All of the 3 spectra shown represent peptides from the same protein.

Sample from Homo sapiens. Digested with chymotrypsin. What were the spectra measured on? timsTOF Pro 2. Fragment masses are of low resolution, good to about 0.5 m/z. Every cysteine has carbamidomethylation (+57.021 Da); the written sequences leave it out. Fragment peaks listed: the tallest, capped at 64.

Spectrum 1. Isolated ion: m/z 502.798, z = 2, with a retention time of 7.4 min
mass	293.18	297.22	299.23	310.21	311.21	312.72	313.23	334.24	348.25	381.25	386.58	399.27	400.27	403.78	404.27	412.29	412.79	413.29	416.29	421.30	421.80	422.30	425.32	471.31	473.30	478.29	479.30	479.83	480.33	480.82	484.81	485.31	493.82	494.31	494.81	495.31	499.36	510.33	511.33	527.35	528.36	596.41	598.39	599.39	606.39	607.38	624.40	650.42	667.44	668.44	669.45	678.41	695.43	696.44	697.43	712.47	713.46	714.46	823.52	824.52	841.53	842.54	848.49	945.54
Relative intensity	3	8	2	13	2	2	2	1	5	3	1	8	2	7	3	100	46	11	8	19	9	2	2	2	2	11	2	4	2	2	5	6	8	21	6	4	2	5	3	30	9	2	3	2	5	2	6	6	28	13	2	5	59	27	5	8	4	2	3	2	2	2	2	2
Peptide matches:
#1 RLEKPAKY [0.99]
Ions assigned:
b7²⁺ 412.29
b6 695.43
b4 527.35
a6 667.44
b6 iso1 696.44
y2 310.21
y4 478.29
b4 iso1 528.36
b3 399.27
precursor-H2O²⁺ 493.82
b5 624.40
b6-NH3 678.41
b4-NH3 510.33
y2-NH3 293.18
b7 823.52
y4 iso1 479.30
b7 iso1 824.52
b3 iso1 400.27

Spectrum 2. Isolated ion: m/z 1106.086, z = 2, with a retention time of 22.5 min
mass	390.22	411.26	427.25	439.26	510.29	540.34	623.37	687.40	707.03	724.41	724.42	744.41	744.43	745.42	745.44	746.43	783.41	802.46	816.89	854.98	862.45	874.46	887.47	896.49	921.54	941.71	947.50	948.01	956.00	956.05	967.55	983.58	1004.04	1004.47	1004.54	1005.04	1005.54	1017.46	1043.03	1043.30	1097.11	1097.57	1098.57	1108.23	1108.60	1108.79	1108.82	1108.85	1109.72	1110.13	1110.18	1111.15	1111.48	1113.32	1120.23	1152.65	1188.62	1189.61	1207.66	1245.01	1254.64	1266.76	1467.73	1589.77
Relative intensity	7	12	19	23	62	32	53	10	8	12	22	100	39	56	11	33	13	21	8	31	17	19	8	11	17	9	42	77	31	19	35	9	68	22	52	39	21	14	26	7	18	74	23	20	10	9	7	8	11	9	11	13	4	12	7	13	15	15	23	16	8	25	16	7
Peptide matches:
#1 TTVHAITATQKTVDGPSGKLW [0.99]
Ions assigned:
y7 744.41
precursor-H2O²⁺ 1097.57
b20²⁺ 1004.04
b5 510.29
b6 623.37
b19²⁺ 947.50
y18²⁺ 956.00
b17²⁺ 854.98
b4 439.26
b7 724.42
b14 1467.73
b11 1152.65
a4 411.26
b9 896.49
y6 687.40
y17²⁺ 887.47

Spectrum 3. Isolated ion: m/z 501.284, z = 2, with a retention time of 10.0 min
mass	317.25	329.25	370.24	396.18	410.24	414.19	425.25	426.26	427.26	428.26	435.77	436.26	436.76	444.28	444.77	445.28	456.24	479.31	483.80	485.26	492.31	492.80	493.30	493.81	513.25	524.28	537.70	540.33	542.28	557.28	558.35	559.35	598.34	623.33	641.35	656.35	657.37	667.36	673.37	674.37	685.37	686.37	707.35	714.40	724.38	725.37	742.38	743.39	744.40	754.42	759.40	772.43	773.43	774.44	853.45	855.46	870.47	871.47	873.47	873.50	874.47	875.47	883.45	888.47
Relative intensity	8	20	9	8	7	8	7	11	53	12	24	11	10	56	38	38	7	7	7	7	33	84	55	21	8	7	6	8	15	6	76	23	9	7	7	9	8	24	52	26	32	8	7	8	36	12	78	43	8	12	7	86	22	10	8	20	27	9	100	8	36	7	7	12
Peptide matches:
#1 KTVDGPSGKL [0.98]
Ions assigned:
y9 873.47
y8 772.43
b8 742.38
y6 558.35
b4 444.28
b4-NH3 427.26
y7 673.37
b8 iso1 743.39
b8-H2O 724.38
precursor-H2O²⁺ 492.31
b7 685.37
b9 870.47
y7 iso1 674.37
b7-H2O 667.36
y6 iso1 559.35
y8 iso1 773.43
b3 329.25
y9-H2O 855.46
y8-H2O 754.42
b4-NH3 iso1 428.26
b4-H2O 426.26
b9 iso1 871.47
b6 598.34
y7-NH3 656.35
b9-NH3 853.45
y3 317.25
b7 iso1 686.37
y6-H2O 540.33
a8 714.40

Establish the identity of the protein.
Glyceraldehyde-3-phosphate dehydrogenase (GAPDH, P04406).

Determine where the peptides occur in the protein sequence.
TTVHAITATQKTVDGPSGKLW (176-196), KTVDGPSGKL (186-195), RLEKPAKY (248-255).

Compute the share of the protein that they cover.
9% of the protein: 29 of 335 residues.